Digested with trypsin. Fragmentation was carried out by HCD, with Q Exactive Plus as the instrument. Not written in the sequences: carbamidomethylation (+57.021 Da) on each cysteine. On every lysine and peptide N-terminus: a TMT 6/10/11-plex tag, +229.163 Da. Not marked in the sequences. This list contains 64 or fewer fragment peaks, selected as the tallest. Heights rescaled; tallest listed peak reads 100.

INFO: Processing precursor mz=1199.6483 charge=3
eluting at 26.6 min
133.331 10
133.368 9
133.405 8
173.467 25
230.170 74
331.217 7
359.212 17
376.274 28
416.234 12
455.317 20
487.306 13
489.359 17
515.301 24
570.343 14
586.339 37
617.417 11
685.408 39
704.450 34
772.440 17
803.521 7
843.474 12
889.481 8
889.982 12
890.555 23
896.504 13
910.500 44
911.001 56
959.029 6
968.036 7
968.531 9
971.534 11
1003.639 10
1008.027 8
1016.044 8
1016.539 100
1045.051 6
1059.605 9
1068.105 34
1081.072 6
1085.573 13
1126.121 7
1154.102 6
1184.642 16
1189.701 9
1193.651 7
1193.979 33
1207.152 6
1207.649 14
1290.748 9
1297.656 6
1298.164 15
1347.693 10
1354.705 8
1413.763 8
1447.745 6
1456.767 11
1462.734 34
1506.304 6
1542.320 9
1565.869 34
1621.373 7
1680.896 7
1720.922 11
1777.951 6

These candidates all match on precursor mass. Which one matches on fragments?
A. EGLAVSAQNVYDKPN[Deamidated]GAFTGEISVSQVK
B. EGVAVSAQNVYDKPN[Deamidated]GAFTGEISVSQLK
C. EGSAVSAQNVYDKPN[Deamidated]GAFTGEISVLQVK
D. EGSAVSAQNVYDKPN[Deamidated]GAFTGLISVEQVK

Choice B (EGVAVSAQNVYDKPN[Deamidated]GAFTGEISVSQLK). b and y ions matched to peaks: 3 for A, 34 for B, 3 for C and 3 for D.

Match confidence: high, 99%
Peak annotations:
1016.539,b15^2
230.170,intact tag
911.001,b13^2 isotope
910.500,b13^2
685.408,b5
586.339,b4
704.450,y4
1462.734,b12
1068.105,y16^2
1565.869,y13
1193.979,parent-NH3^3
376.274,y1
515.301,b3
890.555,y6
455.317,int. KP
489.359,y2
359.212,b1
772.440,b6
1184.642,b10
1298.164,b21^2 isotope
1207.649,y18^2 isotope
570.343,int. DKP
487.306,a3
1085.573,b9
889.982,y15^2 isotope
843.474,b7
416.234,b2
617.417,y3
971.534,b8
1456.767,y23^2
1003.639,y7
1189.701,y9
1290.748,y10
889.481,y15^2
1008.027,b15-NH3^2
1680.896,y14
803.521,y5
1193.651,parent-H2O^3
331.217,a1
1045.051,b16^2
1297.656,b21^2
1207.152,y18^2
1154.102,b18^2
959.029,b14^2
1506.304,y24^2
1777.951,y15